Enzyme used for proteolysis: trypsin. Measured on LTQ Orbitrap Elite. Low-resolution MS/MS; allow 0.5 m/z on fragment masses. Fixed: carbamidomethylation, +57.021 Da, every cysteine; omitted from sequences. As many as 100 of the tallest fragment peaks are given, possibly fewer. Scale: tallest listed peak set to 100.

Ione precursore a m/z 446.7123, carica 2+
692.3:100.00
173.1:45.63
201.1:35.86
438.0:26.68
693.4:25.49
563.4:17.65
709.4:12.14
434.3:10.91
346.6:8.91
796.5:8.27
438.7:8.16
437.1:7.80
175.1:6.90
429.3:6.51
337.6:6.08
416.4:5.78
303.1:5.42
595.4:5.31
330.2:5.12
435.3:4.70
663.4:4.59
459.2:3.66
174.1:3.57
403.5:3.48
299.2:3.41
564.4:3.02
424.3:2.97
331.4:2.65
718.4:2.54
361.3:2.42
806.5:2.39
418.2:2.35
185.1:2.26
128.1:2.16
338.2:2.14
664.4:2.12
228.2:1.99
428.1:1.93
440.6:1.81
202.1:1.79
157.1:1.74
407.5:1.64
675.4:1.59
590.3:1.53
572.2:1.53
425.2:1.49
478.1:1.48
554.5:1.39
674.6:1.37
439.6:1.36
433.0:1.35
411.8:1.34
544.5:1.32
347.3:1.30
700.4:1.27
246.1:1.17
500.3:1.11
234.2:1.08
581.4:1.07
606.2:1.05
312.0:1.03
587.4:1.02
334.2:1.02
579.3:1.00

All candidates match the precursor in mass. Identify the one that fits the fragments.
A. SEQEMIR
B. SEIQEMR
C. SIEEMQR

(C)
Count the b and y ions that match: 4 for A, 8 for B and 12 for C.

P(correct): 0.99
Marked peaks: 175.1 = y1, 303.1 = y2, 434.3 = y3, 563.4 = y4, 692.3 = y5, 346.6 = y5^2, 201.1 = b2, 330.2 = b3, 459.2 = b4, 718.4 = b6, 173.1 = a2, 438.0 = prec-H2O^2, 438.7 = prec-NH3^2, 564.4 = y4+i, 693.4 = y5+i